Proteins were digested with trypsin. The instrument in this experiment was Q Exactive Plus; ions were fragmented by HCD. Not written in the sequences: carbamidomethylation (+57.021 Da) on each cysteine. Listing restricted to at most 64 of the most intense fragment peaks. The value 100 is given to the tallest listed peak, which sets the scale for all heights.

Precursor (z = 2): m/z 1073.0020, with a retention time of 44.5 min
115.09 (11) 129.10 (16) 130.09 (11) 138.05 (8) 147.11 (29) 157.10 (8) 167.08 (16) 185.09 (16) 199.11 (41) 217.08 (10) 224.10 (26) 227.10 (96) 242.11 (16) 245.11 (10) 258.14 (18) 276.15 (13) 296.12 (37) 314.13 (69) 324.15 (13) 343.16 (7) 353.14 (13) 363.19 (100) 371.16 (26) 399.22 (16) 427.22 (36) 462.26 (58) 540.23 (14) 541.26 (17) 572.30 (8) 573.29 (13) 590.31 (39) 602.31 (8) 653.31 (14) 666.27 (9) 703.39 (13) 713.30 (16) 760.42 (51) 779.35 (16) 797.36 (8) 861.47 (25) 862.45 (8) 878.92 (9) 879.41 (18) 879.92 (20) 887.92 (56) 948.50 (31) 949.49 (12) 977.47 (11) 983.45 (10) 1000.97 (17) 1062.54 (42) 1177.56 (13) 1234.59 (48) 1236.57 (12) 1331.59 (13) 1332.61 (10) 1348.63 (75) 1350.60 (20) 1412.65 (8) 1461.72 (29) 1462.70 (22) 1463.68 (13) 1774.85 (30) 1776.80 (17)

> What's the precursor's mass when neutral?
In daltons, 2143.989, from (m/z − 1.00728) × 2.

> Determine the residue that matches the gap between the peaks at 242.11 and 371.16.
Subtraction gives 129.05, which matches the residue mass of glutamate (E) (129.04).

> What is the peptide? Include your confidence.
GSPEPSEINGDNSTGLQVSEK (prob. 99%)

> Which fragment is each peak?
  363.19 y3
  227.10 int PE
  1348.63 y13
  314.13 int SPE
  462.26 y4
  887.92 y17^2+
  760.42 y7
  1234.59 y12
  1062.54 y10
  199.11 int PE-CO
  590.31 y5
  296.12 int SPE-H2O
  427.22 int PSEI
  948.50 y9
  1774.85 y17
  1461.72 y14
  147.11 y1
  371.16 b4
  224.10 b3-H2O
  861.47 y8
  258.14 y2-H2O
  879.41 y17-NH3^2+
  1000.97 y19^2+
  185.09 int SP
  129.10 y1-H2O
  779.35 b8-H2O
  242.11 b3
  167.08 int SP-H2O
  540.23 int PEPSE
  703.39 y6
  1177.56 y11
  276.15 y2
  573.29 y5-NH3
  353.14 b4-H2O
  324.15 int PEP
  130.09 y1-NH3
  217.08 int SE
  666.27 b7-H2O
  878.92 y17-H2O^2+
  797.36 b8
  157.10 int SP-CO
  572.30 y5-H2O
  343.16 a4

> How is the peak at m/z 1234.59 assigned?
The signal at m/z 1234.59 is annotated y12: the last 12 residues (GDNSTGLQVSEK), charge 1+.